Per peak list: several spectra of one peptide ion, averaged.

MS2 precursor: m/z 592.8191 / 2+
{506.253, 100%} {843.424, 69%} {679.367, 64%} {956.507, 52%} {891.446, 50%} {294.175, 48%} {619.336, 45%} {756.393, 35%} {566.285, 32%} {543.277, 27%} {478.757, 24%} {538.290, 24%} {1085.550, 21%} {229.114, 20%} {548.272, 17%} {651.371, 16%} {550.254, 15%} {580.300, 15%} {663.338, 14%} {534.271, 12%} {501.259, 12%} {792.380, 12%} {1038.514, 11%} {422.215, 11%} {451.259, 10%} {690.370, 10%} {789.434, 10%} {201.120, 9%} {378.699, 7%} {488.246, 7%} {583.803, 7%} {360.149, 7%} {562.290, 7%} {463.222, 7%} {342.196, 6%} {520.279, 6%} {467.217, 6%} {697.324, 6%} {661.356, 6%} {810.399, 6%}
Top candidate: VEISHLPDFK
Confidence: 0.99
Matched intensity: 87%
Residues whose order the peaks leave open: P7-D8
Identified fragments: y4 506.253, y7 843.424, b6 679.367, y8 956.507, b8 891.446, y2 294.175, y5 619.336, y6 756.393, b5 566.285, y9++ 543.277, y8++ 478.757, a5 538.290, y9 1085.550, b2 229.114, b5-H2O 548.272, a6 651.371, y9-H2O++ 534.271, b9 1038.514, y7++ 422.215, internal-ISHL 451.259, a2 201.120, y6++ 378.699, y4-H2O 488.246, precursor-H2O++ 583.803, internal-PDF 360.149, internal-HLPD 463.222, b3 342.196, internal-EISH 467.217, b6-H2O 661.356

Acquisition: In terms of species, the sample is from Zea mays. Fragmentation = CID.